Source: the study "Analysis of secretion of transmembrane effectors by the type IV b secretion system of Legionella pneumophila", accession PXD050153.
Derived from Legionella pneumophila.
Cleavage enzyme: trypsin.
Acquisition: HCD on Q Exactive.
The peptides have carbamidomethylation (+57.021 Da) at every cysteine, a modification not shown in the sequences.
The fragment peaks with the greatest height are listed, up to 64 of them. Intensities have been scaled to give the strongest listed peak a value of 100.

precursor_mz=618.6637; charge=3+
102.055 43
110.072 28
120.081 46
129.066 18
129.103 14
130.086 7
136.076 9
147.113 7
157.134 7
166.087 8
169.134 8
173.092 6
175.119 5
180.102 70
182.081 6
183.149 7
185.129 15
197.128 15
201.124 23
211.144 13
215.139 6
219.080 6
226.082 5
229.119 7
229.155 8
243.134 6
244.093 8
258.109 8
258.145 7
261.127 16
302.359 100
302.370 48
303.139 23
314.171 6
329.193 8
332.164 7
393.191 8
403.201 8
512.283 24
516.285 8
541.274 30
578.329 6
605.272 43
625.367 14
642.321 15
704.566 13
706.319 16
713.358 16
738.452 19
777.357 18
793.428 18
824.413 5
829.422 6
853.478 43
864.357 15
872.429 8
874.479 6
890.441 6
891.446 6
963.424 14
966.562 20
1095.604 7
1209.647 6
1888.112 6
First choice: LM(+15.99)AAIENEIDLLHVEK
Confidence: very high, 99%
Alternatives: none found
Formula: C81H136N20O27S; Calculated monoisotopic mass: 1852.9605 Da; Precursor mass error: +4.8 ppm; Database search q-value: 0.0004; Species: Legionella pneumophila; Measured neutral mass: 1852.969 Da; Stretches of unproven order: L1-M2, H13-E15
Identified fragments:
- immonium E, 102.055
- immonium H, 110.072
- y1-H2O+, 129.103
- y1-NH3+, 130.086
- y1+, 147.113
- b2-CH4SO+, 197.128
- y2-H2O+, 258.145
- b2+, 261.127
- int(AIE), 314.171
- b3+, 332.164
- b4+, 403.201
- y4+, 512.283
- b5+, 516.285
- y5+, 625.367
- y6+, 738.452
- b8-CH4SO+, 824.413
- y7+, 853.478
- y8+, 966.562
- y9+, 1095.604
- y10+, 1209.647